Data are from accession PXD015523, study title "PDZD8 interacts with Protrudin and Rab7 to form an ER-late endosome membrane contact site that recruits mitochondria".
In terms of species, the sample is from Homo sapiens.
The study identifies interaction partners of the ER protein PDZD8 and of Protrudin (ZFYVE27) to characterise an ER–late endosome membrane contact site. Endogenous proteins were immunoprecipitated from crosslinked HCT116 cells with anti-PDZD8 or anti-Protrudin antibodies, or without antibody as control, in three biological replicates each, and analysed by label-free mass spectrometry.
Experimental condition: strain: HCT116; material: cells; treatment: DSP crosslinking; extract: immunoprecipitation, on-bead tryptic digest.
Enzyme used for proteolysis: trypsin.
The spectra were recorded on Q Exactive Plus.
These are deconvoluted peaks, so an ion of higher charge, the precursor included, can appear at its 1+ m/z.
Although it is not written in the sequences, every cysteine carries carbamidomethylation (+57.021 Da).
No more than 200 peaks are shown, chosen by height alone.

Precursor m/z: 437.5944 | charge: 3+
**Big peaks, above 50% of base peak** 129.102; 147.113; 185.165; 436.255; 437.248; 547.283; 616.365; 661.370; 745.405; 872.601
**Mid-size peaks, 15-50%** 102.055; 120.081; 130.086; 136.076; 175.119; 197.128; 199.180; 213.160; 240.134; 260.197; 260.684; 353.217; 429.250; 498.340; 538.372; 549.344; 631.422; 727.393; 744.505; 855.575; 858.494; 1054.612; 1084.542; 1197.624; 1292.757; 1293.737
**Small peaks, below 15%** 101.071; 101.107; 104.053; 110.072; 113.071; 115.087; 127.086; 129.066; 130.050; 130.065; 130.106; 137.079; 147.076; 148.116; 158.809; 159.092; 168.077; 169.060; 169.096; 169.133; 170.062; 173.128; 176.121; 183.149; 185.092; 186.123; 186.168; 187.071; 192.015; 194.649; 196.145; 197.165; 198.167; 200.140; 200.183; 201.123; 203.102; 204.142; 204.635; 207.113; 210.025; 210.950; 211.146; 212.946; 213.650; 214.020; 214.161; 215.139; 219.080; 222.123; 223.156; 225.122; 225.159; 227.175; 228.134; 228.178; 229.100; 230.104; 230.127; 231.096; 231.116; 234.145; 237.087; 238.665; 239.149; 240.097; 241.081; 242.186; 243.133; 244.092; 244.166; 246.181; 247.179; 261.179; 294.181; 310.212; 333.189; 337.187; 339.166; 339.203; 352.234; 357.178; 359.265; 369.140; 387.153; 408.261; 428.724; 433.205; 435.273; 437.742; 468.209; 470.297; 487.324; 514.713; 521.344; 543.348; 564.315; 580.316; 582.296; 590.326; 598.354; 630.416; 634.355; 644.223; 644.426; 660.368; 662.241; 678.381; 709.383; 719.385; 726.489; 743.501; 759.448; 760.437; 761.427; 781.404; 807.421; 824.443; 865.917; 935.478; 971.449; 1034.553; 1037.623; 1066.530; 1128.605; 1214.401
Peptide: QKPVLEEQVIK (confident, 99%)
PTMs: none; Formula: C59H103N15O18; Mass error: +0.6 ppm; Explained intensity: 33%; Bond coverage: 8 of 10; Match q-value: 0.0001; Protein match: Kinectin (KTN1, Q86UP2); Location: 121-131; Protein's organism: Homo sapiens; Measured neutral mass: 1309.761 Da
Interpreted peaks:
* 129.102 = y1-H2O
* 745.405 = y6
* 616.365 = y5
* 147.113 = y1
* 130.086 = y1-NH3
* 102.055 = E immonium
* 240.134 = b2-NH3
* 727.393 = y6-H2O
* 260.197 = y2
* 1054.612 = y9
* 858.494 = y7
* 549.344 = b5-NH3
* 120.081 = b2-H2O²⁺
* 470.297 = y4-NH3
* 487.324 = y4
* 359.265 = y3
* 101.071 = a1
* 369.140 = int(EEQ-H2O)
* 357.178 = int(EQV)
* 387.153 = int(EEQ)
* 239.149 = b2-H2O
* 435.273 = b4-H2O
* 148.116 = y1+i
* 678.381 = b6-NH3
* 310.212 = int(PVL)
* 598.354 = y5-H2O
* 244.166 = y4²⁺
* 242.186 = y2-H2O
* 339.166 = int(EQV-H2O)
* 339.203 = b6-H2O²⁺
* 337.187 = b3-NH3
* 824.443 = b7
* 169.096 = b3-NH3²⁺
* 1034.553 = b9-NH3
* 807.421 = b7-NH3
* 101.107 = K immonium
* 935.478 = b8-NH3